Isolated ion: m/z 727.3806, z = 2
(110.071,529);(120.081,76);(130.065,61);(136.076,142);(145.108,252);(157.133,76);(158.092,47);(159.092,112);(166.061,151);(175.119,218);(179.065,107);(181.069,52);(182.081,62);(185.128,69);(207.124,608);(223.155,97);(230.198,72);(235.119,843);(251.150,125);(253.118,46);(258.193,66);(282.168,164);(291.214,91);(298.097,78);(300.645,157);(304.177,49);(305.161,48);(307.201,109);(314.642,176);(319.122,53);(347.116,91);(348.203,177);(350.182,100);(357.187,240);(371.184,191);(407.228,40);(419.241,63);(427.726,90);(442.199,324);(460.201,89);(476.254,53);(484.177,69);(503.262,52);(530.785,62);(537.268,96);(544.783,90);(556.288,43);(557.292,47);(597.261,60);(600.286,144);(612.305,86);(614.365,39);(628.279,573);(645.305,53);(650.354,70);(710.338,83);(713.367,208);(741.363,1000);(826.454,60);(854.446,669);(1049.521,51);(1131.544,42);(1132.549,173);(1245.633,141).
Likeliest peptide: (itraq4)-HC(cam)WLLPHLAY
ID confidence: very strong, 99%
Lower-ranked matches: nothing close
Modifications: an iTRAQ 4-plex tag on the N-terminus and carbamidomethylation on C2 | Precursor error: +0.6 ppm | Share of listed intensity explained: 68% | Protein: Receptor accessory protein 6 (Reep6, D3YTR1) | Taxon: Mus musculus | Observed mass: 1452.747 Da
Matched peaks: imm(H) (110.071), imm(Y) (136.076), intact tag (145.108), internal LA-CO (157.133), imm(W) (159.092), y1 (182.081), internal LA (185.128), internal PH-CO (207.124), internal HL-CO (223.155), internal PH (235.119), internal HL (251.150), y2 (253.118), b1 (282.168), internal C(cam)W-CO (319.122), internal C(cam)W (347.116), internal LPH (348.203), internal PHLA (419.241), b5^2 (427.726), b2 (442.199), internal C(cam)WL (460.201), b6^2 (476.254), y4 (503.262), b7^2 (544.783), a3 (600.286), b3 (628.279), a4 (713.367), b4 (741.363), a5 (826.454), b5 (854.446)

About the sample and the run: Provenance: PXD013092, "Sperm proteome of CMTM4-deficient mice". Sample source (organism): Mus musculus. Recorded for this sample: material: sperm; itraq mix: Cmtm4 knockout and wild type. Proteolysis was carried out with trypsin. Tandem mass spectra were obtained on Q Exactive.